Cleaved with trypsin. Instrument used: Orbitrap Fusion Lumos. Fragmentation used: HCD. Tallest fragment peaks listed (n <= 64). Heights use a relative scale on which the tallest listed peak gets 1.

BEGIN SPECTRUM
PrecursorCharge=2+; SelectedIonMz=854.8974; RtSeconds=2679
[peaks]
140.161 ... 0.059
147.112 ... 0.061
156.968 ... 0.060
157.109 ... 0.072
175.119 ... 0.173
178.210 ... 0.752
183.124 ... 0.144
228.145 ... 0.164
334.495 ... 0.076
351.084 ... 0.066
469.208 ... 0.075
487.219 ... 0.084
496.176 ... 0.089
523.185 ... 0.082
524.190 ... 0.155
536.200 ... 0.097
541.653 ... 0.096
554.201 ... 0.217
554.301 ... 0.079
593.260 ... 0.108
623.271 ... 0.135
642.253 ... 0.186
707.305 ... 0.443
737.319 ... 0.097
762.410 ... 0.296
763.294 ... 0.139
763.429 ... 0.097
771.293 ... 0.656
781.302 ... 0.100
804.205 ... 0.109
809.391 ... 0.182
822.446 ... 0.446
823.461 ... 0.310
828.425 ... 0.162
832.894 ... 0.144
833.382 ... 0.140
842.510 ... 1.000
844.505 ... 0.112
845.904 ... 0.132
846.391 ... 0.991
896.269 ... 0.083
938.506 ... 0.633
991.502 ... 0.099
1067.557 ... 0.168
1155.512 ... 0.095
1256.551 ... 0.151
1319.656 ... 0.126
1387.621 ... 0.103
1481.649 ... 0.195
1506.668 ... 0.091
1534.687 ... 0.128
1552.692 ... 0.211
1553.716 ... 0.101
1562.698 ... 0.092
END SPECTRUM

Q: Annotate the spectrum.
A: y1 (175.119) | y4 (642.253) | y5 (771.293) | y9 (1155.512) | y10 (1256.551) | y12 (1481.649) | y13 (1552.692) | b2 (228.145) | b5 (554.301) | b9 (938.506) | b10 (1067.557) | b12 (1387.621) | b13 (1534.687) | y1-H2O (157.109) | p-H2O(2+) (845.904) | p-NH3(2+) (846.391)

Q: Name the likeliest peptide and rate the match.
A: {"RAPQTGIVDEC[+57.0215]C[+57.0215]FR": "99%"}

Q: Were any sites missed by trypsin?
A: No cut occurred after R1, so the count is 1.

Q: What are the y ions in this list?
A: y1, y4, y5, y9, y10, y12 and y13.